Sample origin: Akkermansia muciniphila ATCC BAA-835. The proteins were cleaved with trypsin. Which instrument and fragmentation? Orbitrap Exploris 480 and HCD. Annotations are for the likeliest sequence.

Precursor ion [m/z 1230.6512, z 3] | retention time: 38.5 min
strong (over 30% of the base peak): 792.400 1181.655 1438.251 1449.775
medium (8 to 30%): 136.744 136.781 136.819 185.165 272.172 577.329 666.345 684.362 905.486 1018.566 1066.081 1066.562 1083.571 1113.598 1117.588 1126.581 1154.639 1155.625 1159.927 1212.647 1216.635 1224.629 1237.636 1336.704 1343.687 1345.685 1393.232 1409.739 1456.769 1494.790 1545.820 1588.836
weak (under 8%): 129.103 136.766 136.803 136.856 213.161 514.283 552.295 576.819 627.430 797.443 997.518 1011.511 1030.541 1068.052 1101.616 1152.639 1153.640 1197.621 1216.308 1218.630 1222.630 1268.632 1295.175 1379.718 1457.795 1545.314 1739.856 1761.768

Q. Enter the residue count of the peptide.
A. Peptide length = 35 residues.

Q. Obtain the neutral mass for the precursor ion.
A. Neutral mass = 3 × (m/z − 1.00728) = 3688.932 Da.

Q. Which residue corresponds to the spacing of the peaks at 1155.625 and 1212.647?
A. The residue mass of glycine (G) is 57.021, which matches the gap of 57.022.

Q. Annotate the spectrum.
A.
ion	m/z
y8+	792.400
y9+ +I	905.486
y10+ +L	1018.566
y11+ +H	1155.625
y12+ +G	1212.647
y13+ +M	1343.687
y14+ +I	1456.769
y23++	1237.636
y24++ +D	1295.175
y25++ +T	1345.685
y26++ +K	1409.739
y27++ +G	1438.251
y28++ +L	1494.790
y29++ +T	1545.314
y30++ +S	1588.836
y33+++ +TEA	1159.927
y34+++ +L	1197.621
b2+ +VL	213.161
b5+ +TEA	514.283
b11+	1101.616
b12+ +D	1216.635
b20++	1068.052
b21++ +V	1117.588
b25++	1336.704
b26++ +L	1393.232
b27++ +I	1449.775
b7-H2O+	684.362
b8-H2O+	797.443
a2+	185.165
precursor-H2O+++	1224.629
y29++ iso1	1545.820

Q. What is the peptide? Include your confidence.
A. VLTEASTLGKTDTLEGFKENVIMGHLIPAGTGFSR
Estimated probability: 99%